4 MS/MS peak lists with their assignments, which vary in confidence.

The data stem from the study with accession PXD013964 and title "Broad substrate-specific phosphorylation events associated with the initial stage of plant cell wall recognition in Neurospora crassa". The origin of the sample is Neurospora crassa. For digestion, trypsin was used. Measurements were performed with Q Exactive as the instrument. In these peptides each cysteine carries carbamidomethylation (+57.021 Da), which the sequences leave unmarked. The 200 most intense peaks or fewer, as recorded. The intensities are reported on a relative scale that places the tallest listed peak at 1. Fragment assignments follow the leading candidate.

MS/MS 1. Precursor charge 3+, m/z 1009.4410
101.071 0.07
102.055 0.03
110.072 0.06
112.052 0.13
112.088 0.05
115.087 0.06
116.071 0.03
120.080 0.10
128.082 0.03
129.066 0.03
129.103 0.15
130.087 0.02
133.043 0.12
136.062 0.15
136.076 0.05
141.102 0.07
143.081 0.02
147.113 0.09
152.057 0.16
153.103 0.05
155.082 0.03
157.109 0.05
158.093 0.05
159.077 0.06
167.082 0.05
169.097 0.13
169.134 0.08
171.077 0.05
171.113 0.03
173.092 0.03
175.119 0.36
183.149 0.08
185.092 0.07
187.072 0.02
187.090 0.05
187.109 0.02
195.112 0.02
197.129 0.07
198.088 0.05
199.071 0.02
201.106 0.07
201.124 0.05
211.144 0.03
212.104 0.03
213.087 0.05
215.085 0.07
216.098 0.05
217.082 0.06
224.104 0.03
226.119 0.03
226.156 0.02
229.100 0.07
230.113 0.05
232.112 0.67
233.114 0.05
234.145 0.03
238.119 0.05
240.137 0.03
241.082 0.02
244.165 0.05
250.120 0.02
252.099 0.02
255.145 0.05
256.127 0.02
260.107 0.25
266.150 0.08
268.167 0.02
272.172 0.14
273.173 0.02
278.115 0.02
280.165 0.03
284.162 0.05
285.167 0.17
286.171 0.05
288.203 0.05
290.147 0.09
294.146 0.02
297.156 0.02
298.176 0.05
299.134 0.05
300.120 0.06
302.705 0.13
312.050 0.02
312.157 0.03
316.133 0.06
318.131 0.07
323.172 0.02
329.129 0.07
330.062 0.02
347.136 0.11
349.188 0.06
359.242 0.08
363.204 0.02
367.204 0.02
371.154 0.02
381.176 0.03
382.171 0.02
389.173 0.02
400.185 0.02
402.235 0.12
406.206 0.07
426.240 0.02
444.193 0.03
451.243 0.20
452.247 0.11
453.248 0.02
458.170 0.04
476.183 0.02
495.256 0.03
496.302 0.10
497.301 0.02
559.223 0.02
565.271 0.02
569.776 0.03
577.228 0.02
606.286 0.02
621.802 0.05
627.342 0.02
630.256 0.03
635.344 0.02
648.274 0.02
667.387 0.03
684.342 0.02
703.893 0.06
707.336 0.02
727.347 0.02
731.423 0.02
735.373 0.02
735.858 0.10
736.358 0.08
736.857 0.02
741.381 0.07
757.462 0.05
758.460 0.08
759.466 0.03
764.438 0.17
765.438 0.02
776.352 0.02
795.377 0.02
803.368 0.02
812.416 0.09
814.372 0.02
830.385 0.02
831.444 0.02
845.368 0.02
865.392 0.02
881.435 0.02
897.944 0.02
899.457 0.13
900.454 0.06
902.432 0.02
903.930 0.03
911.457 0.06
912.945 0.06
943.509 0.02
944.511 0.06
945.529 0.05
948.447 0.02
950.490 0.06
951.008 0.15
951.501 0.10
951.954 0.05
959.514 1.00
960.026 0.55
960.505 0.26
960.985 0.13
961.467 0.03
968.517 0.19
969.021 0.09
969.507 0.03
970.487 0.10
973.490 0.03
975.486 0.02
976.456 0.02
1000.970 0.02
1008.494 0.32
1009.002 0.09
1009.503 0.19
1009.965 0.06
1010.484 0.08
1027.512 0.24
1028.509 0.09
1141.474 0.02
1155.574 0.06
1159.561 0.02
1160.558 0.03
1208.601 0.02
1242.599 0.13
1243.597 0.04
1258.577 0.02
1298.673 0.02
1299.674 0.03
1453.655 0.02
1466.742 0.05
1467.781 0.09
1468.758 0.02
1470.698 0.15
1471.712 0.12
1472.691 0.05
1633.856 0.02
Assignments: 232.11 -> a2 | 175.12 -> y1 | 260.11 -> b2 | 1027.51 -> y10 | 1470.70 -> y14 | 899.46 -> y8 | 1242.60 -> y12 | 133.04 -> a1 | 1471.71 -> y14 isotope | 347.14 -> b3 | 735.86 -> y14^2+ | 496.30 -> y4 | 970.49 -> y9 | 1028.51 -> y10 isotope | 812.42 -> y7 | 736.36 -> y14^2+ isotope | 359.24 -> y3 | 741.38 -> y6 | 318.13 -> internal SET | 329.13 -> b3-18 | 101.07 -> immonium Q | 900.45 -> y8 isotope | 110.07 -> immonium H | 300.12 -> internal SET-18 | 316.13 -> internal PMS | 1155.57 -> y11 | 233.11 -> a2 isotope | 157.11 -> y1-18 | 230.11 -> internal TGA | 216.10 -> internal GAS | 288.20 -> y2 | 158.09 -> y1-17 | 112.09 -> immonium R-17 | 298.18 -> internal PVT | 198.09 -> internal GAS-18 | 621.80 -> y12^2+ | 1243.60 -> y12 isotope | 458.17 -> b4-18 | 444.19 -> internal PMSQ | 280.17 -> internal PVT-18 | 630.26 -> b6-18 | 102.06 -> immonium E | 569.78 -> y11-17^2+ | 212.10 -> internal TGA-18 | 240.14 -> y4-17^2+ | 627.34 -> y5 | 648.27 -> b6 | 1453.66 -> y14-17 | 476.18 -> b4 | 727.35 -> y14-17^2+ | 736.86 -> y14^2+ 2nd isotope | 577.23 -> b5 | 497.30 -> y4 isotope | 559.22 -> b5-18 | 881.44 -> y8-18
ID: CVSETAQS[Phospho]PVTGASTPMSQGASANMHALR
Chance of being right: 65%
Close rivals: CVSETAQSPVTGAST[Phospho]PMSQGASANMHALR (prob. 15%); CVSET[Phospho]AQSPVTGASTPMSQGASANMHALR (prob. 5%); CVSETAQSPVTGAS[Phospho]TPMSQGASANMHALR (prob. 5%)
Source protein: Translation initiation factor eIF2B subunit beta (NCU08952, Q1K6L3)

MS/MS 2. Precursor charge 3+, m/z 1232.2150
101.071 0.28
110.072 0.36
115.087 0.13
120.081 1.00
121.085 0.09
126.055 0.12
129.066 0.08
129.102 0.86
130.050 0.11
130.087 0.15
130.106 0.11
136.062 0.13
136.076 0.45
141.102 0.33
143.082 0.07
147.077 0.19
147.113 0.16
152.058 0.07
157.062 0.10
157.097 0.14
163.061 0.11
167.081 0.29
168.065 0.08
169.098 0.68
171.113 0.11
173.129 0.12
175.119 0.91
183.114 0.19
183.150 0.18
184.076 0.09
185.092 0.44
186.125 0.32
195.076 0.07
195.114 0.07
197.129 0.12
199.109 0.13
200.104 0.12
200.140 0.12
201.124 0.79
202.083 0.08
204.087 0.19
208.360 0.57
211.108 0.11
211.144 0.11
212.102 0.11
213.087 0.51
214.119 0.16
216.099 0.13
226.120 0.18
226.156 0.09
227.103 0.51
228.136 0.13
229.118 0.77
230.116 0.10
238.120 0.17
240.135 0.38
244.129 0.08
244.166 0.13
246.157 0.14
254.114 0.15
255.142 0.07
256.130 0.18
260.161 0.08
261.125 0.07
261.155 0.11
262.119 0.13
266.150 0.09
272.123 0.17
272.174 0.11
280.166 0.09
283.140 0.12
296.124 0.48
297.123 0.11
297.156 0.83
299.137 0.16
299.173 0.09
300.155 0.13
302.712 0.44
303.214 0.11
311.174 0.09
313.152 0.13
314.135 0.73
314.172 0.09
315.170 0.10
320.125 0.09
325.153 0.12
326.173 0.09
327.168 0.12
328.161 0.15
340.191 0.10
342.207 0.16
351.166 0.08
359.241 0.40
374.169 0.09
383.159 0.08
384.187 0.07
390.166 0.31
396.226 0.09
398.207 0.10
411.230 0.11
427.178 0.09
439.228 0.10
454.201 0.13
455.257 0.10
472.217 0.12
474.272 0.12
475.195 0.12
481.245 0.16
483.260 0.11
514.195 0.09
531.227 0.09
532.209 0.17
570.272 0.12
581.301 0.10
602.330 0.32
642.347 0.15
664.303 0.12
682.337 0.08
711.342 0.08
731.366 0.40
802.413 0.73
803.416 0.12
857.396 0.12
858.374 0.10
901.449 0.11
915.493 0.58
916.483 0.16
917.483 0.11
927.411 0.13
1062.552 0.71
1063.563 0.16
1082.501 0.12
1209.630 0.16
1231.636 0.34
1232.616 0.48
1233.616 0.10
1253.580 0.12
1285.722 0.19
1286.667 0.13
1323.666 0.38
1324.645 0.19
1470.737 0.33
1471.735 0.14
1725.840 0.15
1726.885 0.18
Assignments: 120.08 -> immonium F | 175.12 -> y1 | 297.16 -> b3-18 | 314.14 -> internal PDT | 802.41 -> y7 | 1062.55 -> y9 | 915.49 -> y8 | 296.12 -> internal PDT-18 | 359.24 -> y3 | 731.37 -> y6 | 1323.67 -> y11 | 1470.74 -> y12 | 602.33 -> y5 | 186.13 -> a2 | 101.07 -> immonium Q | 256.13 -> internal PSA | 238.12 -> internal PSA-18 | 532.21 -> b5-17 | 272.12 -> internal SPS | 1209.63 -> y10 | 1063.56 -> y9 isotope | 342.21 -> y3-17 | 214.12 -> b2 | 1725.84 -> y15 | 254.11 -> internal SPS-18 | 246.16 -> y2 | 1471.74 -> y12 isotope | 300.16 -> internal AQ[Deamidated]V | 474.27 -> y4 | 327.17 -> internal PTQ | 803.42 -> y7 isotope | 857.40 -> b8-18 | 858.37 -> b8-17 | 315.17 -> b3 | 398.21 -> b4-64 | 326.17 -> internal Q[Deamidated]VP | 531.23 -> b5-18 | 314.17 -> internal LAE | 121.09 -> immonium F isotope
ID: NVTM[Oxidation]SPTQS[Phospho]PAQ[Deamidated]VPDTMSPSAFNFFLAEQDLAR
Chance of being right: 30%
Close rivals: NVTM[Oxidation]SPTQ[Deamidated]S[Phospho]PAQVPDTMSPSAFNFFLAEQDLAR (prob. 20%); NVTM[Oxidation]SPTQS[Phospho]PAQVPDTMSPSAFNFFLAEQDLAR with an M+1 precursor (prob. 20%); NVTM[Oxidation]SPTQSPAQVPDTMS[Phospho]PSAFNFFLAEQDLAR with an M+1 precursor (prob. 10%)

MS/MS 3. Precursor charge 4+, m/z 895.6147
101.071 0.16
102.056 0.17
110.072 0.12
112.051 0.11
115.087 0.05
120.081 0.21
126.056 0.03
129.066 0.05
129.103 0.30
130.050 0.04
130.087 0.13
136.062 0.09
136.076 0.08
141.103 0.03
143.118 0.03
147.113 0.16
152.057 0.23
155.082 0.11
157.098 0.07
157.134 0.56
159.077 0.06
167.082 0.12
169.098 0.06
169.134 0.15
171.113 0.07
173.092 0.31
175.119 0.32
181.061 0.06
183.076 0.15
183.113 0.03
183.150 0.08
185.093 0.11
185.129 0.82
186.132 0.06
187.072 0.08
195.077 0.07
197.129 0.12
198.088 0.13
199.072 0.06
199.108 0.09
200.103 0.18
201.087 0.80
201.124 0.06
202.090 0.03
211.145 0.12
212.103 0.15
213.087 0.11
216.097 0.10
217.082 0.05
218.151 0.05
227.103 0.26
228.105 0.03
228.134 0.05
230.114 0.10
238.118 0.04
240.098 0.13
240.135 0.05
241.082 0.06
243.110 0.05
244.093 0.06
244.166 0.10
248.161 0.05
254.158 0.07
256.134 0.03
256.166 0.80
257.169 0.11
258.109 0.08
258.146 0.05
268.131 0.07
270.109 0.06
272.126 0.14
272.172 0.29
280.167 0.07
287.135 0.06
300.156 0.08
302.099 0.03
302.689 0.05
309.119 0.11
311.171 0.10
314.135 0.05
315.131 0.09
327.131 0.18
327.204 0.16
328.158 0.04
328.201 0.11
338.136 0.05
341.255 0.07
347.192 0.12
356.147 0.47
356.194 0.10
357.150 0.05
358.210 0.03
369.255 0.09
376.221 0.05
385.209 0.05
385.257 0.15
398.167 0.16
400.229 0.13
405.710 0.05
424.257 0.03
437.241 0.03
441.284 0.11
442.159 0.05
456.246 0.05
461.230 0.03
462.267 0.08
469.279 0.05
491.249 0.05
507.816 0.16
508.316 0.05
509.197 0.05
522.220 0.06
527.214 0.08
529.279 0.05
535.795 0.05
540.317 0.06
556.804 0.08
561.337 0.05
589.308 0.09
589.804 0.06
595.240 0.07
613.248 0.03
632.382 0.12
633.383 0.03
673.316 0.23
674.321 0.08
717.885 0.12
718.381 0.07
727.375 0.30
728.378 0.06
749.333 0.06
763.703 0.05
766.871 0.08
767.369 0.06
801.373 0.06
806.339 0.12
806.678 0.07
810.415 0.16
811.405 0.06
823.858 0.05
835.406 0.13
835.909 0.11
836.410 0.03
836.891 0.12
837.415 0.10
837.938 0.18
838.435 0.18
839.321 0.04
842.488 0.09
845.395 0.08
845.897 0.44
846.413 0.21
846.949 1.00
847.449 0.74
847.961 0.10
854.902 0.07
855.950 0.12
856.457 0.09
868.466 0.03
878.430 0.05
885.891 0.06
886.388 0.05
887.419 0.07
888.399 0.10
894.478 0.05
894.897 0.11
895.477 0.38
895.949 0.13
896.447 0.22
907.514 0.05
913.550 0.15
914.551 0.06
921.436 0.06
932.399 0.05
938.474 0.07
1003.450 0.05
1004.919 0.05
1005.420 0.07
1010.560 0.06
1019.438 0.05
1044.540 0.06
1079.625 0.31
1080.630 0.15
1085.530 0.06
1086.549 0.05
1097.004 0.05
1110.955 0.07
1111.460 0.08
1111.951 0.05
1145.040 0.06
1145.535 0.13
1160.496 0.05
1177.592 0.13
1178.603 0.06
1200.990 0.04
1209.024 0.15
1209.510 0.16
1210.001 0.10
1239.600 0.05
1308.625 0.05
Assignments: 185.13 -> b2 | 256.17 -> b3 | 157.13 -> a2 | 129.10 -> y1-18 | 673.32 -> y6 | 327.13 -> internal PND | 102.06 -> immonium E | 147.11 -> y1 | 398.17 -> internal APND | 101.07 -> immonium Q | 1209.02 -> y23-98^2+ | 272.13 -> internal AEA | 198.09 -> internal SGA-18 | 130.09 -> y1-17 | 347.19 -> y3 | 110.07 -> immonium H | 257.17 -> b3 isotope | 216.10 -> internal SGA | 888.40 -> y9 | 369.26 -> b4 | 674.32 -> y6 isotope | 1111.46 -> y21-98^2+ isotope | 527.21 -> internal PNDAE | 341.26 -> a4 | 1110.96 -> y21-98^2+ | 801.37 -> y8 | 186.13 -> b2 isotope | 258.15 -> y2-18 | 1160.50 -> y22-98^2+ | 385.21 -> internal ALAE | 328.16 -> y6-18^2+
ID: ALALAEAES[Phospho]QPVTES[Phospho]EAAHDEHEDSGAPNDAEK with an M+1 precursor
Chance of being right: 45%
Close rivals: ALALAEAES[Phospho]QPVT[Phospho]ESEAAHDEHEDSGAPNDAEK with an M+1 precursor (prob. 35%); ALALAEAES[Phospho]Q[Deamidated]PVT[Phospho]ESEAAHDEHEDSGAPNDAEK (prob. 5%)
Source protein: Uncharacterized protein (NCU01283, V5IMD1)

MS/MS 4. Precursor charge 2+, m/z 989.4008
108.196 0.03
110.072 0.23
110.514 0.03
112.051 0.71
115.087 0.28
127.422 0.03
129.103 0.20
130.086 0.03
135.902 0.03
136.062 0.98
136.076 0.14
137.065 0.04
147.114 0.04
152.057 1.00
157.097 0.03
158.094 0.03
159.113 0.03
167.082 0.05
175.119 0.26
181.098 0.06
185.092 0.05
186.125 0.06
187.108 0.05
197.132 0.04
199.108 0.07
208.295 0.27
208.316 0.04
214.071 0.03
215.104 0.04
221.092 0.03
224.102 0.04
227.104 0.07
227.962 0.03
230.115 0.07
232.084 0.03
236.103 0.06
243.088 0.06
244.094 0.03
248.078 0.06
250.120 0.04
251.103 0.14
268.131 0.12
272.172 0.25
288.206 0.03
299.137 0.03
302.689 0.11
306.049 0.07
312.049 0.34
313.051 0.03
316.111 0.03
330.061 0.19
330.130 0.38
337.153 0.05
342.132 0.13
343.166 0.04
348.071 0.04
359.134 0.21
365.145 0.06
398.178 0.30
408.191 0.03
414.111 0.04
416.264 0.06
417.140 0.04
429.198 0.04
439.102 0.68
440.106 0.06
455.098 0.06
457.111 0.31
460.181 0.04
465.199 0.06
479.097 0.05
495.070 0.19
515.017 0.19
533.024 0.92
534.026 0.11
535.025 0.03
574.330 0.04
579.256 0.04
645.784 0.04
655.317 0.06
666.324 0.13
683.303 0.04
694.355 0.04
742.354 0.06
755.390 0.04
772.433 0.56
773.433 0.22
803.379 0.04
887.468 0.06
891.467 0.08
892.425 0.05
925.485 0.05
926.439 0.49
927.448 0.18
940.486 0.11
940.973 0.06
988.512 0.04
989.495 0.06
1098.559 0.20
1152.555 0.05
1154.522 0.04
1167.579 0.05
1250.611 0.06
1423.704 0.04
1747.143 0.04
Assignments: 772.43 -> y8 | 175.12 -> y1 | 773.43 -> y8 isotope | 1098.56 -> y11 | 416.26 -> y4 | 887.47 -> y9 | 1167.58 -> y12-98 | 574.33 -> y6 | 755.39 -> y8-17 | 343.17 -> b4 | 158.09 -> y1-17 | 288.21 -> y2
ID: TGSPT[Phospho]STS[Phospho]PNDPTSAGAIR with an M+1 precursor
Chance of being right: 25%
Close rivals: TGS[Phospho]PTSTS[Phospho]PNDPTSAGAIR with an M+1 precursor (prob. 20%); T[Phospho]GSPTSTS[Phospho]PNDPTSAGAIR with an M+1 precursor (prob. 15%)